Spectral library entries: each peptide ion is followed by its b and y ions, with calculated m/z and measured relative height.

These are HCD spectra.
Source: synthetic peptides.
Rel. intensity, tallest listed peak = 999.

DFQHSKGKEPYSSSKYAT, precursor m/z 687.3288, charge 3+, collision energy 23
120.066 142 y1
191.103 128 y2
263.103 64 b2
354.166 78 y3
391.161 66 b3
453.714 21 y8²⁺
464.735 236 b8²⁺
482.261 30 y4
502.240 999 y9²⁺
528.220 100 b4
529.257 821 b9²⁺
566.761 92 y10²⁺
569.293 64 y5
577.783 116 b10²⁺
615.252 57 b5
630.809 17 y11²⁺
656.325 126 y6
659.315 520 b11²⁺
659.320 520 y12²⁺
702.831 197 b12²⁺
723.367 132 y13²⁺
743.347 314 b6
743.357 314 y7
746.347 52 b13²⁺
766.883 269 y14²⁺
789.863 28 b14²⁺
835.413 278 y15²⁺
853.910 292 b15²⁺
899.442 58 y16²⁺
906.420 55 y8
928.464 105 b8
935.442 173 b16²⁺
970.961 144 b17²⁺
1003.473 259 y9
1057.506 192 b9
1132.516 43 y10

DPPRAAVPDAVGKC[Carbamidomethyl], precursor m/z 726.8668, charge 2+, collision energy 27
179.048 17 y1
213.087 3 b2
307.143 22 y2
364.165 55 y3
402.722 1 b8²⁺
460.235 3 b9²⁺
463.233 11 y4
495.754 11 b10²⁺
534.270 27 y5
537.278 1 b5
545.288 4 b11²⁺
572.301 3 y11²⁺
573.799 2 b12²⁺
608.315 2 b6
620.827 9 y12²⁺
637.846 7 b13²⁺
649.297 1 y6
669.353 999 y13²⁺
707.383 33 b7
746.350 36 y7
804.436 18 b8
845.419 2 y8
919.463 13 b9
987.493 1 y10
990.500 13 b10
1089.569 36 b11
1146.590 15 b12
1240.647 2 y12
1274.685 3 b13

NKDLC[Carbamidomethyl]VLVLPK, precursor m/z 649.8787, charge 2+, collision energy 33
147.113 103 y1
243.145 134 b2
244.166 999 y2
316.147 4 b5²⁺
357.250 241 y3
358.172 158 b3
365.681 12 b6²⁺
422.223 39 b7²⁺
456.318 63 y4
471.256 66 b4
471.758 16 b8²⁺
569.402 67 y5
592.857 135 y10²⁺
631.287 32 b5
668.471 57 y6
730.355 86 b6
828.501 141 y7
843.439 115 b7
941.585 149 y8
942.508 157 b8
1055.592 143 b9
1056.612 360 y9

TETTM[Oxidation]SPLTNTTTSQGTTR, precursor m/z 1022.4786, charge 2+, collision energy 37
175.119 170 y1
231.098 370 b2
434.236 211 y4
649.326 224 y6
750.374 225 y7
851.422 273 y8
952.469 312 y9
1066.512 464 y10
1167.560 537 y11
1280.644 176 y12
1377.697 999 y13
1464.729 322 y14

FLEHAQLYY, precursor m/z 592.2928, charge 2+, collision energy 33
182.081 690 y1
261.160 46 b2
345.145 343 y2
363.682 85 b6²⁺
390.202 12 b3
527.261 148 b4
598.298 319 b5
726.357 999 b6
839.441 873 b7
923.426 11 y7
1002.504 133 b8

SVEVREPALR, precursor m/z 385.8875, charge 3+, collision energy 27
175.119 46 y1
187.108 64 b2
228.650 4 y4²⁺
288.203 8 y2
316.150 4 b3
359.240 8 y3
371.222 19 y6²⁺
420.756 220 y7²⁺
434.730 1 b8²⁺
456.293 63 y4
485.277 999 y8²⁺
534.812 76 y9²⁺
571.320 1 b5
585.336 17 y5
700.362 3 b6

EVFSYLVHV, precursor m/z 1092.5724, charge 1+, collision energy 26
255.145 999 y2
354.214 553 y3
739.366 725 b6
838.435 300 b7
864.461 346 y7
975.493 591 b8

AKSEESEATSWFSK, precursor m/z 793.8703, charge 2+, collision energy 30
147.113 201 y1
200.139 698 b2
234.145 492 y2
287.171 140 b3
381.213 334 y3
416.214 118 b4
545.257 133 b5
567.293 219 y4
654.325 269 y5
755.372 260 y6
758.352 393 y13²⁺
761.331 92 b7
826.409 314 y7
832.368 86 b8
933.416 85 b9
955.452 163 y8
1020.448 109 b10
1042.484 522 y9
1171.527 366 y10
1206.527 126 b11
1300.569 231 y11
1353.596 96 b12
1387.601 999 y12
1440.628 31 b13

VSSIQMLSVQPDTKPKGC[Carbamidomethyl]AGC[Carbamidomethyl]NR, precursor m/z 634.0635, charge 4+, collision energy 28
175.119 31 y1
187.108 180 b2
274.140 45 b3
387.224 23 b4
487.563 177 y13³⁺
510.229 77 y9²⁺
515.282 57 b5
530.249 28 y14³⁺
563.272 50 y15³⁺
574.277 38 y10²⁺
592.282 105 y16³⁺
624.800 199 y11²⁺
629.977 194 y17³⁺
646.323 46 b6
673.657 225 y18³⁺
682.314 51 y12²⁺
716.343 284 y19³⁺
730.840 999 y13²⁺
754.038 103 y20³⁺
759.407 32 b7
783.049 128 y21³⁺
794.870 108 y14²⁺
812.059 224 y22³⁺
844.404 172 y15²⁺
846.439 27 b8
887.920 271 y16²⁺
944.462 140 y17²⁺
1009.982 91 y18²⁺
1019.451 64 y9
1074.011 37 y19²⁺